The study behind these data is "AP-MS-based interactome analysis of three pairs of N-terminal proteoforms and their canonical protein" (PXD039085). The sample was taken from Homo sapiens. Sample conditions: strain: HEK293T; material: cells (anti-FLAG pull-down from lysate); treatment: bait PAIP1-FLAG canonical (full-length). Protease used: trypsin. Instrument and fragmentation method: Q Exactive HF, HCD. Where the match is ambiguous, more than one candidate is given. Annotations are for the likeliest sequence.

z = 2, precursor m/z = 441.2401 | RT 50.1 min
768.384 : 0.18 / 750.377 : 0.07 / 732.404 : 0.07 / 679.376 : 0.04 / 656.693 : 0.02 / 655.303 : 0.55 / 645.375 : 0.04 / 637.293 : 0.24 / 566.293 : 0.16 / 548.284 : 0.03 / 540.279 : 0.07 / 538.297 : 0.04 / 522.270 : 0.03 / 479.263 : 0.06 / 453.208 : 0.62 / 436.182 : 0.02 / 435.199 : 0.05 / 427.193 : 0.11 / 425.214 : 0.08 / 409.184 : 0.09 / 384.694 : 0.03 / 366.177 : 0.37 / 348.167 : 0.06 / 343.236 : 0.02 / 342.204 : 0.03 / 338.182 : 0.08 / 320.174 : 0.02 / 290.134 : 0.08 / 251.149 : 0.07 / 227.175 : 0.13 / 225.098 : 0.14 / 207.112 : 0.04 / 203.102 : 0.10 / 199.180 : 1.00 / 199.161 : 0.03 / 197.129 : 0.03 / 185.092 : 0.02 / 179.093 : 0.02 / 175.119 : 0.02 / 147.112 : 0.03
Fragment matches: {"203.102": "y2", "290.134": "y3", "427.193": "y4", "540.279": "y5", "655.303": "y6", "768.384": "y7", "384.694": "y7²⁺", "227.175": "b2", "342.204": "b3", "679.376": "b6", "185.092": "y2-H2O", "409.184": "y4-H2O", "522.270": "y5-H2O", "637.293": "y6-H2O", "750.377": "y7-H2O", "199.180": "a2", "225.098": "internal HS", "251.149": "internal LH", "320.174": "internal LHS-H2O", "338.182": "internal LHS", "366.177": "internal DLH", "453.208": "internal DLHS", "479.263": "internal IDLH"}
First choice: LIDLHSPS
Confidence: 0.99
Calculated monoisotopic mass: 880.4654 Da; Precursor error: +0.2 ppm; Intensity explained: 84%; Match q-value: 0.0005; Protein: Small ribosomal subunit protein uS10 (RPS20, P60866); Species: Homo sapiens; Observed mass: 880.466 Da; Termini: one end was not made by the enzyme